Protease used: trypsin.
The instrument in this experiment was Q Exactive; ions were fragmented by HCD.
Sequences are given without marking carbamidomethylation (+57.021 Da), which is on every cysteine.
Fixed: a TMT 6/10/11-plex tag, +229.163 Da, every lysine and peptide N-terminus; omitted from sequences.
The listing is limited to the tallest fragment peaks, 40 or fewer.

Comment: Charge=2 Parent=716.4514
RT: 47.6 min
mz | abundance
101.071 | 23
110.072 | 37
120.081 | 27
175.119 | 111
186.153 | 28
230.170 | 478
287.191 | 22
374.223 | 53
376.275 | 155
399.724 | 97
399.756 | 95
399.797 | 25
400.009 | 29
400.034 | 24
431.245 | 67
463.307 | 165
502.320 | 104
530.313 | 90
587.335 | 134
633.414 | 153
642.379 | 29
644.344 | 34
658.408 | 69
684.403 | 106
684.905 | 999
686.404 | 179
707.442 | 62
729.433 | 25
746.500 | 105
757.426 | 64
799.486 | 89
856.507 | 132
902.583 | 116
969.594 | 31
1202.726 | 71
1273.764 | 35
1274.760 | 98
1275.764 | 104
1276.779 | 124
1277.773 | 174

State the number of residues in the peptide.
A total of 11 residues.

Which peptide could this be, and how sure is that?
GSGVGVLGISK, probability 0.99

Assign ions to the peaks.
230.170 cleaved tag; 686.404 b6; 463.307 y2; 376.275 y1; 633.414 y4; 587.335 b5; 856.507 b8; 902.583 y7; 746.500 y5; 502.320 a4; 530.313 b4; 799.486 b7; 658.408 a6; 431.245 b3; 707.442 precursor-H2O^2; 374.223 b2; 969.594 b9; 287.191 b1

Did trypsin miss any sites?
No missed sites.

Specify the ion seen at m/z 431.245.
Ion b3 is the peak at m/z 431.245: the first 3 residues (GSG), charge 1+.